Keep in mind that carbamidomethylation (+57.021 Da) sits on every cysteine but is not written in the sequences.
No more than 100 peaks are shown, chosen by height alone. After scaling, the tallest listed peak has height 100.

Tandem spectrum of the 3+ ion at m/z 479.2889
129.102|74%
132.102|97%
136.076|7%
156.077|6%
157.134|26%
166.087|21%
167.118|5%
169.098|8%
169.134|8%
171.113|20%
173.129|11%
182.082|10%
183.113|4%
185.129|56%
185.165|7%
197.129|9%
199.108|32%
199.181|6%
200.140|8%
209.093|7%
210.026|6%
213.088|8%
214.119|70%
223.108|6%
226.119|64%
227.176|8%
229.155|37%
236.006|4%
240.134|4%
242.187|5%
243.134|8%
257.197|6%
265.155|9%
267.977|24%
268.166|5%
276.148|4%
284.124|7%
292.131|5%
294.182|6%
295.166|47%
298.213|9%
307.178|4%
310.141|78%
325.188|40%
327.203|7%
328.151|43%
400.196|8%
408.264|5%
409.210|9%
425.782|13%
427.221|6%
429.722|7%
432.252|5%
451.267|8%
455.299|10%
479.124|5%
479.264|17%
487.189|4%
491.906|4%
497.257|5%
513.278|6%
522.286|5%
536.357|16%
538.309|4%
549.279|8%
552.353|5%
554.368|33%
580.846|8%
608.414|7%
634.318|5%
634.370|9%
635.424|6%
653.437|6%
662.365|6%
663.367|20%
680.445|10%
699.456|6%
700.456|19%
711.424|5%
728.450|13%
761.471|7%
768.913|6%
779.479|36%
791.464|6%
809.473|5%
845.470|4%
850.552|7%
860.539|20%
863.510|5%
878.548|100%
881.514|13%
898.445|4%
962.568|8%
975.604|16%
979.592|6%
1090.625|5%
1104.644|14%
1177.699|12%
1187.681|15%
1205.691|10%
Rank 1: PTKKVPQVPETVL
Match confidence: 0.98
PTMs: none
Chemical formula: C66H114N16O19
Monoisotopic mass: 1434.8446 Da
Error: +0.2 ppm
Share of listed intensity explained: 40%
Cleavages seen: 10 of 12
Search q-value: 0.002
Protein's organism: Caenorhabditis elegans
Order not fixed by the main ion series: P1-T2, P6-Q7
Fragment annotation:
878.548 → b8
132.102 → y1
310.141 → internal PET-H2O
328.151 → internal PET
325.188 → internal VPQ
779.479 → b7
554.368 → b5
199.108 → b2
171.113 → a2
860.539 → b8-H2O
536.357 → b5-H2O
975.604 → b9
1187.681 → b11-H2O
1104.644 → b10
1177.699 → a11
1205.691 → b11
455.299 → b4
761.471 → b7-H2O
850.552 → a8
327.203 → b3
427.221 → internal VPET

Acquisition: Sample from Caenorhabditis elegans. Experimental condition: strain: syp-4::ha(ie29); gfp::cosa-1(meIs8); genotype: HA-tagged SYP-4, GFP-tagged COSA-1; material: meiotic nuclei from germline; time: young adult (48 hours after L1); medium: peptone-enriched nematode growth medium with E. coli OP50; treatment: bait: anti-HA antibody (SYP-4::HA); extract: anti-HA immunoprecipitation, in-gel digestion. The digesting enzyme was chymotrypsin.